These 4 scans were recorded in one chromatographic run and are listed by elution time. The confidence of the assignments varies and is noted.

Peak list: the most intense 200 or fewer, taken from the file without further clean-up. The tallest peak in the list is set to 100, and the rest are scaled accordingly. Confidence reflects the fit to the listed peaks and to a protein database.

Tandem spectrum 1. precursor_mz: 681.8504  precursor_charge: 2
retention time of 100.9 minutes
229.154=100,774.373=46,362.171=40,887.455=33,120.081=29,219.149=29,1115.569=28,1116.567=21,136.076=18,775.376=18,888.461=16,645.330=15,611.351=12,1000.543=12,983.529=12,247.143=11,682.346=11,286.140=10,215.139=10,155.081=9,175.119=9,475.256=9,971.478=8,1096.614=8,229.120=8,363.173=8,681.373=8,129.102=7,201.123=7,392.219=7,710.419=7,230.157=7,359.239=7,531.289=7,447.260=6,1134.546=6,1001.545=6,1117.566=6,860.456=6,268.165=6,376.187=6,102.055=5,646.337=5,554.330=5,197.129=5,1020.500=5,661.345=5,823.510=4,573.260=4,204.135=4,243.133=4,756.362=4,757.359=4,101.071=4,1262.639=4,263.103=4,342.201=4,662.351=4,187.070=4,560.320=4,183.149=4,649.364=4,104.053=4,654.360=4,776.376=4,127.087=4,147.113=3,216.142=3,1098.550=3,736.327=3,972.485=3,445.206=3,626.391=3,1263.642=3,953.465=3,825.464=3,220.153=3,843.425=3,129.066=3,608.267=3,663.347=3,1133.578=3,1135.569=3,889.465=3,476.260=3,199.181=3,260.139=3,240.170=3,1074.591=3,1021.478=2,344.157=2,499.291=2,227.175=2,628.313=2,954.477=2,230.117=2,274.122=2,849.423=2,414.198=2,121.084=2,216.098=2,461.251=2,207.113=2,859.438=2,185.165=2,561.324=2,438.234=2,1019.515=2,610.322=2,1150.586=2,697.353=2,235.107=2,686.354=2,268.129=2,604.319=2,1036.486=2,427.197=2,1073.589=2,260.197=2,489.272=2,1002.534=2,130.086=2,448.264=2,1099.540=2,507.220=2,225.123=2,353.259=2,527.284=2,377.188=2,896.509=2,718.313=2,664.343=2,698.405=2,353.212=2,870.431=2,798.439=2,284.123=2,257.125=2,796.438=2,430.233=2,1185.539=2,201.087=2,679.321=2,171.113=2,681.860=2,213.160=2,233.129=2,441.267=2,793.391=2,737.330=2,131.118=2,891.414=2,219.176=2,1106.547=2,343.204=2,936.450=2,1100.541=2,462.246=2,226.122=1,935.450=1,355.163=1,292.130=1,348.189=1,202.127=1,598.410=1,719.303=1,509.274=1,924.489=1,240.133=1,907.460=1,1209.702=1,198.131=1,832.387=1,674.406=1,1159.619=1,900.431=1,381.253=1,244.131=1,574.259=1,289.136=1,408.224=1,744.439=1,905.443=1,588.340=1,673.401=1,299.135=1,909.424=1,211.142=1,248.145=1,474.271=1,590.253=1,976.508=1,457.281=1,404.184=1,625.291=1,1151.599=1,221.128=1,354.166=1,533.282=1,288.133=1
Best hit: VFDLIENGDALR at M+1, probability 90%
Elemental formula: C60H96N16O20 | Matched intensity: 48%
Fragment ions:
| m/z | ion |
|---|---|
| 102.055 | imm(E) |
| 120.081 | imm(F) |
| 121.084 | imm(F) isotope |
| 175.119 | y1 |
| 187.070 | internal DA |
| 199.181 | internal LI-CO |
| 201.123 | internal DL-CO |
| 202.127 | internal DL-CO isotope |
| 215.139 | internal IE-CO |
| 216.142 | internal IE-CO isotope |
| 219.149 | a2 |
| 220.153 | a2 isotope |
| 225.123 | internal IE-H2O |
| 227.175 | internal LI |
| 229.120 | internal DL |
| 235.107 | internal FD-CO |
| 243.133 | internal IE |
| 247.143 | b2 |
| 248.145 | b2 isotope |
| 263.103 | internal FD |
| 342.201 | internal DLI |
| 343.204 | internal DLI isotope |
| 344.157 | b3-H2O |
| 359.239 | y3 |
| 362.171 | b3 |
| 363.173 | b3 isotope |
| 376.187 | internal FDL |
| 377.188 | internal FDL isotope |
| 414.198 | internal IENG |
| 447.260 | a4 |
| 448.264 | a4 isotope |
| 474.271 | y4 |
| 475.256 | b4 |
| 476.260 | b4 isotope |
| 489.272 | internal FDLI |
| 531.289 | y5 |
| 588.340 | b5 |
| 645.330 | y6 |
| 646.337 | y6 isotope |
| 756.362 | y7-H2O |
| 757.359 | y7-H2O isotope |
| 774.373 | y7 |
| 775.376 | y7 isotope |
| 776.376 | y7 2nd isotope |
| 870.431 | b8-H2O |
| 887.455 | y8 |
| 888.461 | y8 isotope |
| 889.465 | y8 2nd isotope |
| 1000.543 | y9 |
| 1001.545 | y9 isotope |
| 1098.550 | y10-NH3 |
| 1115.569 | y10 |
| 1116.567 | y10 isotope |
| 1117.566 | y10 2nd isotope |
| 1262.639 | y11 |
| 1263.642 | y11 isotope |

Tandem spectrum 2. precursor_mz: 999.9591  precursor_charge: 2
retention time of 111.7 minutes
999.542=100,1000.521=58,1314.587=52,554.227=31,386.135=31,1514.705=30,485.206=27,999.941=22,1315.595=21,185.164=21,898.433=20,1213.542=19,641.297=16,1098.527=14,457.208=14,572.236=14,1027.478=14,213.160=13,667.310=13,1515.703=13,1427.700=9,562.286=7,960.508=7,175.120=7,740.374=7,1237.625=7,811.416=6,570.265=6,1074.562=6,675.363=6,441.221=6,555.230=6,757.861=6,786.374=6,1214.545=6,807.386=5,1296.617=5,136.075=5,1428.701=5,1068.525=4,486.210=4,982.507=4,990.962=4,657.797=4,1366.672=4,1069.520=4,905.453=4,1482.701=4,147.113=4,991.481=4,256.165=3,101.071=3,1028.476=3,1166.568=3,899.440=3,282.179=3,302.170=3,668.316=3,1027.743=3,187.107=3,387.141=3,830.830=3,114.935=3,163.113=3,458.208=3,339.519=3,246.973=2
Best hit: C(+39.99)ELVSITDAESAVAEHER, probability 70%
Fragment ions:
| m/z | ion |
|---|---|
| 175.120 | y1 |
| 185.164 | internal LV-CO |
| 187.107 | internal VS |
| 213.160 | internal LV |
| 302.170 | internal SIT |
| 386.135 | b3 |
| 387.141 | b3 isotope |
| 441.221 | y3 |
| 457.208 | a4 |
| 458.208 | a4 isotope |
| 485.206 | b4 |
| 486.210 | b4 isotope |
| 554.227 | b5-H2O |
| 555.230 | b5-H2O isotope |
| 570.265 | y4 |
| 572.236 | b5 |
| 641.297 | y5 |
| 657.797 | y12++ |
| 667.310 | b6-H2O |
| 668.316 | b6-H2O isotope |
| 740.374 | y6 |
| 757.861 | y14++ |
| 786.374 | b7 |
| 807.386 | y15++ |
| 811.416 | y7 |
| 898.433 | y8 |
| 899.440 | y8 isotope |
| 990.962 | precursor-H2O++ |
| 1027.478 | y9 |
| 1028.476 | y9 isotope |
| 1098.527 | y10 |
| 1213.542 | y11 |
| 1214.545 | y11 isotope |
| 1314.587 | y12 |
| 1315.595 | y12 isotope |
| 1427.700 | y13 |
| 1428.701 | y13 isotope |
| 1514.705 | y14 |
| 1515.703 | y14 isotope |

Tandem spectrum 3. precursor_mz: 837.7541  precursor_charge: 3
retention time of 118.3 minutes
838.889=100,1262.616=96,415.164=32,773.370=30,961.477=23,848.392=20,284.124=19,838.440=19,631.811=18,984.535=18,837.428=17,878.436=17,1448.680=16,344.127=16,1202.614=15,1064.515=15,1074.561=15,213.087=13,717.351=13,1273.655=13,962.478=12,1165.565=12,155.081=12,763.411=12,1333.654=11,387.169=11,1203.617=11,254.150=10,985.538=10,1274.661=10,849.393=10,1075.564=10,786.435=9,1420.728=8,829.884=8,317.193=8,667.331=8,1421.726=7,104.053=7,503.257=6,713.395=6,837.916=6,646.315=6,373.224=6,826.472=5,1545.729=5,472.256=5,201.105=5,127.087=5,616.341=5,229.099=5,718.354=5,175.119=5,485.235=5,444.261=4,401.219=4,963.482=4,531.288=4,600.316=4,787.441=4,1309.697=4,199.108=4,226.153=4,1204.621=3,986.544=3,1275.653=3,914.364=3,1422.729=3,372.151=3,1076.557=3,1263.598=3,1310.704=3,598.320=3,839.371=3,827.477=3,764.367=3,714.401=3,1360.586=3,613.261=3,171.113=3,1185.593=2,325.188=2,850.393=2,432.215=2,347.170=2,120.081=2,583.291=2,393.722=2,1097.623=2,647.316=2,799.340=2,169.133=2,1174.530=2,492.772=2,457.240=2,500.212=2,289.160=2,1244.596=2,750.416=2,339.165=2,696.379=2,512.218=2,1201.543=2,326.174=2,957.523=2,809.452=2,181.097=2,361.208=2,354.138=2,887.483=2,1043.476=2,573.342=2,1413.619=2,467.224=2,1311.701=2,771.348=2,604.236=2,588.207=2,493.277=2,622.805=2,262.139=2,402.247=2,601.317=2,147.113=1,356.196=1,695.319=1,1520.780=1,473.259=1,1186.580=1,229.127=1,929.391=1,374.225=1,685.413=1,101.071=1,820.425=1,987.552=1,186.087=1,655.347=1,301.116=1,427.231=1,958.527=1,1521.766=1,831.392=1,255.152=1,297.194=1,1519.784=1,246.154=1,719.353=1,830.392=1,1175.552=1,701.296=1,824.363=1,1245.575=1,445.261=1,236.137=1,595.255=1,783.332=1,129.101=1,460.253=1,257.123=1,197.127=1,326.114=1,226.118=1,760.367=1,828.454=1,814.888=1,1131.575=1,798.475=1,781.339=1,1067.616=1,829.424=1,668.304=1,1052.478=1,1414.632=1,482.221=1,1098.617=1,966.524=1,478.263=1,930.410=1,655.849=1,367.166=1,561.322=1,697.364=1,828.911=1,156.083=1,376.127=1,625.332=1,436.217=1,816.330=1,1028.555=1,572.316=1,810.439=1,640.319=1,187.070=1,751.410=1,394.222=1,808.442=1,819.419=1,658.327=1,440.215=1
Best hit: AGGADIIDLGM(+15.99)GNPDLPTPQSIVDK at M+1, probability 90%
Elemental formula: C107H176N28O39S | Matched intensity: 10%
Fragment ions:
| m/z | ion |
|---|---|
| 101.071 | a2 |
| 104.053 | imm(M) |
| 129.101 | y1-H2O |
| 147.113 | y1 |
| 186.087 | b3 |
| 229.127 | a4 |
| 257.123 | b4 |
| 262.139 | y2 |
| 354.138 | b5-H2O |
| 361.208 | y3 |
| 372.151 | b5 |
| 393.722 | y7++ |
| 394.222 | y7++ isotope |
| 457.240 | a6 |
| 467.224 | b6-H2O |
| 485.235 | b6 |
| 492.772 | y9++ |
| 493.277 | y9++ isotope |
| 561.322 | y5 |
| 598.320 | b7 |
| 655.347 | y12++ |
| 655.849 | y12++ isotope |
| 786.435 | y7 |
| 787.441 | y7 isotope |
| 887.483 | y8 |
| 966.524 | y9-H2O |
| 984.535 | y9 |
| 985.538 | y9 isotope |
| 986.544 | y9 2nd isotope |
| 987.552 | y9 3rd isotope |
| 1097.623 | y10 |
| 1098.617 | y10 isotope |
| 1201.543 | b13 |
| 1309.697 | y12 |
| 1310.704 | y12 isotope |
| 1311.701 | y12 2nd isotope |
| 1413.619 | b15 |
| 1414.632 | b15 isotope |

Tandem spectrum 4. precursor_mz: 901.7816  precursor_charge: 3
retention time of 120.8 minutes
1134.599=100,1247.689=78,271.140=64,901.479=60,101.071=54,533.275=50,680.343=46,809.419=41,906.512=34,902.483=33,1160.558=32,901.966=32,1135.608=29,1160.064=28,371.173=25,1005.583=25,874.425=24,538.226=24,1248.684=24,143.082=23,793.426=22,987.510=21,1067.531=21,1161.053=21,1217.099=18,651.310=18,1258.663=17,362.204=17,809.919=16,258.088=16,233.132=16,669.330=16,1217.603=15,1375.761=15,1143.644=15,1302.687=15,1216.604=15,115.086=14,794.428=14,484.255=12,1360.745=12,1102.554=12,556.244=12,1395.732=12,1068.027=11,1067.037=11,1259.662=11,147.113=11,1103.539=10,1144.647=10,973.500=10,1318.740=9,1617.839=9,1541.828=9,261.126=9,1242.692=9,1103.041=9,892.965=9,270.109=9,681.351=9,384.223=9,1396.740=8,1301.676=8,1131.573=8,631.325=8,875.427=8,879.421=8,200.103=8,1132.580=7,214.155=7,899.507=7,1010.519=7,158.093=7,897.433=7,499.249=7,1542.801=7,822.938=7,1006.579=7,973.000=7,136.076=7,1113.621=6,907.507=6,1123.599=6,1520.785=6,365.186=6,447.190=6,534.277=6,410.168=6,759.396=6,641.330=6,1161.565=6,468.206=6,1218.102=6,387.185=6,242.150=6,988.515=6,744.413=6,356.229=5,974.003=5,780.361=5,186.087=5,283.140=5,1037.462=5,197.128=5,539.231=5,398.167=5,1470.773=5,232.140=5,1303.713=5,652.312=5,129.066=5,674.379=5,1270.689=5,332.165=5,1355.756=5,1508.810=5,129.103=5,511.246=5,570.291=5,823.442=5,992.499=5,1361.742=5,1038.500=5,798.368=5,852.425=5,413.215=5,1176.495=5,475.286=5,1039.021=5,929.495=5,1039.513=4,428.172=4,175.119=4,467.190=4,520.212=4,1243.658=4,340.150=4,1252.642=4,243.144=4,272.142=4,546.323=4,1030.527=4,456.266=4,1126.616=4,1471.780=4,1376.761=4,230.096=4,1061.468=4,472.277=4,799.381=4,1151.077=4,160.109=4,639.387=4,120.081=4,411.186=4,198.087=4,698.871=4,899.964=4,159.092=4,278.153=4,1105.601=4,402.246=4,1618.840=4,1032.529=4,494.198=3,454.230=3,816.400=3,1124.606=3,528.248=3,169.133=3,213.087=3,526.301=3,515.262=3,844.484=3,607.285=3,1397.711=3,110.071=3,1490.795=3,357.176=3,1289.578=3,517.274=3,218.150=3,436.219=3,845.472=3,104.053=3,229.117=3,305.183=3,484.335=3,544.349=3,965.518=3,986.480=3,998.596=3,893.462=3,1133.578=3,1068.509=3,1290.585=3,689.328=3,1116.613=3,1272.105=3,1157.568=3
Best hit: AAQIDAGMFSAMLHN(+0.98)GLEGIQAIGSAK at M+1, probability 90%
Elemental formula: C116H188N32O38S2 | Matched intensity: 29%
Fragment ions:
| m/z | ion |
|---|---|
| 101.071 | imm(Q) |
| 104.053 | imm(M) |
| 110.071 | imm(H) |
| 115.086 | a2 |
| 120.081 | imm(F) |
| 129.103 | y1-H2O |
| 143.082 | b2 |
| 147.113 | y1 |
| 218.150 | y2 |
| 242.150 | internal AIG |
| 243.144 | a3 |
| 271.140 | b3 |
| 272.142 | b3 isotope |
| 305.183 | y3 |
| 356.229 | a4 |
| 357.176 | internal QID |
| 362.204 | y4 |
| 384.223 | b4 |
| 475.286 | y5 |
| 499.249 | b5 |
| 546.323 | y6 |
| 570.291 | b6 |
| 674.379 | y7 |
| 780.361 | b15++ |
| 844.484 | y9 |
| 973.000 | y19++ |
| 973.500 | y19++ isotope |
| 974.003 | y19++ 2nd isotope |
| 1038.500 | y20++ |
| 1067.037 | y21++ |
| 1067.531 | y21++ isotope |
| 1068.027 | y21++ 2nd isotope |
| 1102.554 | y22++ |
| 1126.616 | y12-NH3 |
| 1143.644 | y12 |
| 1144.647 | y12 isotope |
| 1151.077 | y23-H2O++ |
| 1160.064 | y23++ |
| 1160.558 | y23++ isotope |
| 1161.053 | y23++ 2nd isotope |
| 1176.495 | b12-H2O |
| 1216.604 | y24++ |
| 1217.099 | y24++ isotope |
| 1217.603 | y24++ 2nd isotope |
| 1218.102 | y24++ 3rd isotope |
| 1258.663 | y13 |
| 1259.662 | y13 isotope |
| 1272.105 | y25-NH3++ |
| 1289.578 | b13-H2O |
| 1290.585 | b13-H2O isotope |
| 1395.732 | y14 |
| 1396.740 | y14 isotope |
| 1490.795 | y15-H2O |
| 1508.810 | y15 |

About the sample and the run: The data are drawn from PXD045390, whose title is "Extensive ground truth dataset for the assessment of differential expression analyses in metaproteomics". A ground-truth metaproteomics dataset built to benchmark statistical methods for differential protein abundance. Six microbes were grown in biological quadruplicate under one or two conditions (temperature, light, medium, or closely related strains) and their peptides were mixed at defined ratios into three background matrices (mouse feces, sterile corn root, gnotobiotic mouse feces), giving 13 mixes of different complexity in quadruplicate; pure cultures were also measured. Proteins were digested with trypsin. Instrument: Orbitrap Exploris 480; fragmentation: HCD.